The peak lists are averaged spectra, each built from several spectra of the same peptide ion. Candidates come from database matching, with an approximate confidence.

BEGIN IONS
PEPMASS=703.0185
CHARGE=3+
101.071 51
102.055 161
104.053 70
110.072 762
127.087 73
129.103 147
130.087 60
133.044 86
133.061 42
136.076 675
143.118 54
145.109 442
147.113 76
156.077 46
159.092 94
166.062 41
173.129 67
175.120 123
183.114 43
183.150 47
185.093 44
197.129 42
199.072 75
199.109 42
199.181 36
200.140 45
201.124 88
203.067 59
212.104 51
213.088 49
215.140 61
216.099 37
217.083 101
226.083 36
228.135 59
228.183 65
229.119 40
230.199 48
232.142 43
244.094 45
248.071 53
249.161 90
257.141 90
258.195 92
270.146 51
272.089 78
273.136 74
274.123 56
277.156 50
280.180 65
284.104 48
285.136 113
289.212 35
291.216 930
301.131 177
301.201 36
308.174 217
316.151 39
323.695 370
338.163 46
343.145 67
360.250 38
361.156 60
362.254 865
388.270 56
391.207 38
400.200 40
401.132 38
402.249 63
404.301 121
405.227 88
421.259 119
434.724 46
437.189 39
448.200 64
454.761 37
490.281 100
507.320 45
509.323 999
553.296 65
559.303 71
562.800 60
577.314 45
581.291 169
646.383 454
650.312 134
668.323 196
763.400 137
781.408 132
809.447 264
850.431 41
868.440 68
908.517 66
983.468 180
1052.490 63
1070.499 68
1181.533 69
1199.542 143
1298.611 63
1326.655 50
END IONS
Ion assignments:
| m/z | ion |
|---|---|
| 102.055 | imm E |
| 110.072 | imm H |
| 133.044 | imm C(cam) |
| 136.076 | imm Y |
| 145.109 | cleaved tag |
| 173.129 | internal SL-CO |
| 183.114 | internal SL-H2O |
| 199.072 | internal SE-H2O |
| 201.124 | internal SL |
| 203.067 | internal SD |
| 217.083 | internal SE |
| 229.119 | internal EV |
| 248.071 | internal C[Carbamidomethyl]S |
| 257.141 | internal HF-CO |
| 273.136 | internal YH-CO |
| 274.123 | internal LC[Carbamidomethyl] |
| 280.180 | a(1) |
| 285.136 | internal HF |
| 291.216 | y(1) |
| 301.131 | internal YH |
| 308.174 | b(1) |
| 316.151 | internal LSD |
| 323.695 | y(4) 2+ |
| 343.145 | internal LC[Carbamidomethyl]S-H2O |
| 361.156 | internal LC[Carbamidomethyl]S |
| 362.254 | y(2) |
| 400.200 | internal VYH |
| 405.227 | y(5) 2+ |
| 421.259 | b(2) |
| 448.200 | internal YHF |
| 454.761 | y(6) 2+ |
| 509.323 | y(3) |
| 553.296 | a(3) |
| 562.800 | y(8) 2+ |
| 581.291 | b(3) |
| 646.383 | y(4) |
| 650.312 | b(4)-H2O |
| 668.323 | b(4) |
| 763.400 | b(5)-H2O |
| 781.408 | b(5) |
| 809.447 | y(5) |
| 850.431 | b(6)-H2O |
| 868.440 | b(6) |
| 908.517 | y(6) |
| 983.468 | b(7) |
| 1052.490 | b(8)-H2O |
| 1070.499 | b(8) |
| 1181.533 | b(9)-H2O |
| 1199.542 | b(9) |
| 1298.611 | b(10) |
| 1326.655 | y(10) |
Possible sequences: {"[iTRAQ4plex]-YLC[Carbamidomethyl]SLSDSEVYHFAK[iTRAQ4plex]": 0.99}
Mods: an iTRAQ 4-plex tag on the N-terminus, carbamidomethylation on C3 and an iTRAQ 4-plex tag on K15

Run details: Species: Plasmodium falciparum. Fragmentation method: HCD.